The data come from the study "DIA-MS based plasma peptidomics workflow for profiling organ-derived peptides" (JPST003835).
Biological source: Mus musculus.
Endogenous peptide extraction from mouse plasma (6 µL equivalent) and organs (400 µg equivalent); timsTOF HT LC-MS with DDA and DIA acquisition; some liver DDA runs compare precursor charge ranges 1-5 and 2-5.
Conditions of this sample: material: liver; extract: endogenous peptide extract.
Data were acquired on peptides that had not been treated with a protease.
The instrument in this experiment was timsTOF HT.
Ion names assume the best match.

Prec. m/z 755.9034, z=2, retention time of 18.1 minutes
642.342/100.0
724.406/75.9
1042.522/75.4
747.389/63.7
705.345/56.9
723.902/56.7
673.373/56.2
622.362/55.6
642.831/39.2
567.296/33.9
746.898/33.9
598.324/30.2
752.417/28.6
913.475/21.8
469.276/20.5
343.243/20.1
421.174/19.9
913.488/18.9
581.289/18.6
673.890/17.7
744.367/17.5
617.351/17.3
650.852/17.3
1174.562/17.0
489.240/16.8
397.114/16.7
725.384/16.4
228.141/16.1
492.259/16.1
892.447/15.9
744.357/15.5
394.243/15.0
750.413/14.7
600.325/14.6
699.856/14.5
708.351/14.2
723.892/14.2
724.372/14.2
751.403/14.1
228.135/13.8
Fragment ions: 622.362 -> y5; 750.413 -> y6 +Q; 913.475 -> y7 +Y; 1042.522 -> y8 +E; 642.342 -> y10(2+) +LQ; 228.135 -> b2 +LN; 469.276 -> b4 +LQ; 598.324 -> b5 +E; 673.373 -> b11(2+); 581.289 -> b5-NH3; 744.357 -> b6-NH3; 723.902 -> precursor-CH4SO(2+); 746.898 -> precursor-H2O(2+); 747.389 -> precursor-NH3(2+); 421.174 -> internal QEY; 724.406 -> precursor-CH4SO(2+)+i
Hits: {"LNLQEYQSKKLM(+15.99)": 0.99}
Mods: oxidation on M12
Chemical formula: C66H111N17O21S
Monoisotopic mass: 1509.7861 Da
Explained intensity: 58%
Neutral mass: 1509.792 Da
Order not shown by the fragments: L1-N2, L3-Q4, S8-L11